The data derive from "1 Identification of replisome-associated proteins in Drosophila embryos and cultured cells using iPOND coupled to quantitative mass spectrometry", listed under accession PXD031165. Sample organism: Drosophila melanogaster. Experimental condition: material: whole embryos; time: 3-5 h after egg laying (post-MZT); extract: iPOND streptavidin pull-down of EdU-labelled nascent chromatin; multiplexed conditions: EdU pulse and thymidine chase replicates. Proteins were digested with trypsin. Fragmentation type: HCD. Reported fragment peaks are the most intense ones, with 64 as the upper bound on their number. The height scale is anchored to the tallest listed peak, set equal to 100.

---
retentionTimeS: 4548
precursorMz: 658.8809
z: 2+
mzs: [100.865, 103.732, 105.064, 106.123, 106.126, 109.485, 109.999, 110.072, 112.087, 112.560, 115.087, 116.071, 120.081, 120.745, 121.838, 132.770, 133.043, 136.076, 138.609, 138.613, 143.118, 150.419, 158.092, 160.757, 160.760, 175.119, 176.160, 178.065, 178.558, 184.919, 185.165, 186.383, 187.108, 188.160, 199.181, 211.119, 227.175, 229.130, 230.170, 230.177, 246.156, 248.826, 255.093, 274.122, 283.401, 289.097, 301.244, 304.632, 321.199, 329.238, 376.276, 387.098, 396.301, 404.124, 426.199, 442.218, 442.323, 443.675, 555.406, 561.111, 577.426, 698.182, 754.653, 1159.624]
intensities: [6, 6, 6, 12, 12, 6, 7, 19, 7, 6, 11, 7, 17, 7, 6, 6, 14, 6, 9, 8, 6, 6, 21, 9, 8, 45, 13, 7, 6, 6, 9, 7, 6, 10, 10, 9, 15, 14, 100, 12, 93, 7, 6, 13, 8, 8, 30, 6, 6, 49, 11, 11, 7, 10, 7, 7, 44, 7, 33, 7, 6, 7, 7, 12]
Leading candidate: [TMT6plex]-VLILC[Carbamidomethyl]QDAR (confidence 0.95)
PTMs: a TMT 6/10/11-plex tag on the N-terminus and carbamidomethylation on C5
Monoisotopic mass: 1315.7485 Da
Precursor error: -0.9 ppm
Bond coverage: 5 of 8
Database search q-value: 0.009
Observed mass: 1315.747 Da
Matched peaks: intact tag 230.170, y2 246.156, b1 329.238, y1 175.119, b2 442.323, b3 555.406, a1 301.244, y1-NH3 158.092, y2-NH3 229.130, imm. C(cam) 133.043, int. C[Carbamidomethyl]QD 404.124, imm. R-NH3 112.087